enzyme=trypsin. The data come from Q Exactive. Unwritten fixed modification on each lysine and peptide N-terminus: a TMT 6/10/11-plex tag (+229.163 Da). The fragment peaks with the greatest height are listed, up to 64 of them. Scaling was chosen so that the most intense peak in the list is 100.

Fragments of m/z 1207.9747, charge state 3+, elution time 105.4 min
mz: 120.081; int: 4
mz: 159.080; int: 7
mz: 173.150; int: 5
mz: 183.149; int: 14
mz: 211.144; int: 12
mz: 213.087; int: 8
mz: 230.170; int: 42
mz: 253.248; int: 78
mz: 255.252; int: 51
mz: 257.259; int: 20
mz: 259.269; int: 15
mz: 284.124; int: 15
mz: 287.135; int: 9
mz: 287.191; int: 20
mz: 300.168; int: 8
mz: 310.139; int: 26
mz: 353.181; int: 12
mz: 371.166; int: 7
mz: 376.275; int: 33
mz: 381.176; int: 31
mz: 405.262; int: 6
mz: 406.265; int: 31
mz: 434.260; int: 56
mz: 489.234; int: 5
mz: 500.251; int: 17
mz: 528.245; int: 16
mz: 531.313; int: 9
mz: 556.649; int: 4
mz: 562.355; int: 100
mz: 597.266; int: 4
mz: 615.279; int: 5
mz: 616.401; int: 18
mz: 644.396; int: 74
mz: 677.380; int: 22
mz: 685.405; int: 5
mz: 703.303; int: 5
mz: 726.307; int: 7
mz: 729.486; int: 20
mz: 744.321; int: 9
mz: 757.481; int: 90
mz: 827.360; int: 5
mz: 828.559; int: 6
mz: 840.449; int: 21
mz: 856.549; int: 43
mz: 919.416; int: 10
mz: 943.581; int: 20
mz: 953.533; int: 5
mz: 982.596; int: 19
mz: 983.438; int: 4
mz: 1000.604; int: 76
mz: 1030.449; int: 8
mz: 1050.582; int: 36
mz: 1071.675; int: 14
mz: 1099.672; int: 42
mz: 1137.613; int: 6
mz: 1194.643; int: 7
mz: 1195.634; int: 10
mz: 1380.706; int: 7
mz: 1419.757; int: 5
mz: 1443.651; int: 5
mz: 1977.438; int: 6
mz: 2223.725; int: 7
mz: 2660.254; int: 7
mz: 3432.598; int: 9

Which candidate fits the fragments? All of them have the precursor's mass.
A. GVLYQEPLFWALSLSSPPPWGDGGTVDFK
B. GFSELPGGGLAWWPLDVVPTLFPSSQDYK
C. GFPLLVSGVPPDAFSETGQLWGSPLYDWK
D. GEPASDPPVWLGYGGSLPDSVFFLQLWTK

It is C, GFPLLVSGVPPDAFSETGQLWGSPLYDWK.

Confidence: very strong
Annotated peaks: 376.275 [y1] | 562.355 [y2] | 677.380 [y3] | 840.449 [y4] | 953.533 [y5] | 1050.582 [y6] | 1137.613 [y7] | 1194.643 [y8] | 1380.706 [y9] | 287.191 [b1] | 434.260 [b2] | 531.313 [b3] | 644.396 [b4] | 757.481 [b5] | 856.549 [b6] | 943.581 [b7] | 1000.604 [b8] | 1099.672 [b9] | 982.596 [b8-H2O] | 406.265 [a2] | 616.401 [a4] | 729.486 [a5] | 828.559 [a6] | 1071.675 [a9] | 183.149 [internal PL-CO] | 211.144 [internal PL] | 213.087 [internal PD] | 284.124 [internal PDA] | 287.135 [internal TGQ] | 300.168 [internal LW] | 310.139 [internal PPD] | 381.176 [internal PPDA] | 489.234 [internal PLYD] | 528.245 [internal PPDAF] | 615.279 [internal PPDAFS] | 120.081 [imm. F] | 230.170 [tag ion]